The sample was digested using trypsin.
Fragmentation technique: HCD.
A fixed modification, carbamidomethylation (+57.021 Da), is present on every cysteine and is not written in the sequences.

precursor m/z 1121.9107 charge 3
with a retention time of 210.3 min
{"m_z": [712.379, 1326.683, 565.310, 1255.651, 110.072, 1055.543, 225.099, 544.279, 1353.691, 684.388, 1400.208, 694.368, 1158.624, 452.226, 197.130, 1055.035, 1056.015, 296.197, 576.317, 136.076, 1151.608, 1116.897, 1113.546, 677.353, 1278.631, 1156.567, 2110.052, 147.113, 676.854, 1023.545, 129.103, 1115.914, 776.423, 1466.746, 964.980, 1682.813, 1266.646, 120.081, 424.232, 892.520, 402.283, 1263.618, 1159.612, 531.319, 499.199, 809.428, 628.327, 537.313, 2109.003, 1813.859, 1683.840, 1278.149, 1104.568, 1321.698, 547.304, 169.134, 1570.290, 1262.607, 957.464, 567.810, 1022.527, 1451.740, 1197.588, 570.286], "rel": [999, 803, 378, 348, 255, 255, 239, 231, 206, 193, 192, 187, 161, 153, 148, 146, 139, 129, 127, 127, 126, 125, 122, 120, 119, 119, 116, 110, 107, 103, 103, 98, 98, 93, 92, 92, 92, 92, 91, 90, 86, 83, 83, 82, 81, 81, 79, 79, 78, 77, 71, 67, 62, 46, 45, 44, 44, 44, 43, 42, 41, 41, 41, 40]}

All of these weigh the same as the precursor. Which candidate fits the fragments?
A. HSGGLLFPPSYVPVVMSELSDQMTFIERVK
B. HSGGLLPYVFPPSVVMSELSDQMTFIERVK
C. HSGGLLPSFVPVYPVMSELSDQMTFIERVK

A, HSGGLLFPPSYVPVVMSELSDQMTFIERVK. How many b and y ions match? 29 for A, 20 for B and 19 for C.

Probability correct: 99%
Matched peaks: 147.113 y1, 402.283 y3, 531.319 y4, 892.520 y7, 1023.545 y8, 1151.608 y9, 576.317 y9(2+), 1266.646 y10, 1353.691 y11, 677.353 y11(2+), 1466.746 y12, 1682.813 y14, 1813.859 y15, 1055.035 y18(2+), 1104.568 y19(2+), 1278.149 y22(2+), 1326.683 y23(2+), 1400.208 y24(2+), 1570.290 y28(2+), 225.099 b2, 452.226 b5, 565.310 b6, 712.379 b7, 809.428 b8, 1156.567 b11, 1255.651 b12, 628.327 b12(2+), 676.854 b13(2+), 1451.740 b14, 129.103 y1-18, 567.810 y9-17(2+), 547.304 b6-18, 694.368 b7-18, 1278.631 b24-17(2+), 424.232 a5, 537.313 a6, 1115.914 prec-18(3+), 169.134 int(VP-28), 197.130 int(VP), 296.197 int(VPV), 544.279 int(PPSYV), 110.072 H immonium, 120.081 F immonium, 136.076 Y immonium, 1055.543 y18(2+) M+1